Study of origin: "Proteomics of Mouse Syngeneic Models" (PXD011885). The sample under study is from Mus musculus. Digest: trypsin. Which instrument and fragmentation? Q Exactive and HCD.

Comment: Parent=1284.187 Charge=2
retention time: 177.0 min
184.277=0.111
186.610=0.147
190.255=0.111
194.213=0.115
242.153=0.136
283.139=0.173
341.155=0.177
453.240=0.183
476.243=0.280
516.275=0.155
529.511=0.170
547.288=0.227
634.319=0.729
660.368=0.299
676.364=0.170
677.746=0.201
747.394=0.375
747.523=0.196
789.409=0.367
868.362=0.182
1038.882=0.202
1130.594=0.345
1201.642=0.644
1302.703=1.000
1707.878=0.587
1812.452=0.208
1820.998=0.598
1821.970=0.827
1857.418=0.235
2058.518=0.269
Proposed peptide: AAVYSAAILEYLTAEVLELAGNASK
Est. probability: 90%
Molecular formula: C116H187N27O38
Theoretical neutral mass: 2566.3530 Da
Cleavages seen: 11 of 24
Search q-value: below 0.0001
Measured neutral mass: 2566.359 Da
Residues whose order the peaks leave open: A1-V3, Y4-A7, E10-L12, E15-L17, G21-K25
Annotation:
b3 242.153
y5 476.243
y6 547.288
b7 634.319
y7 660.368
b8 747.394
y8 789.409
y11 1130.594
y12 1201.642
y13 1302.703
y16 1707.878
y17 1820.998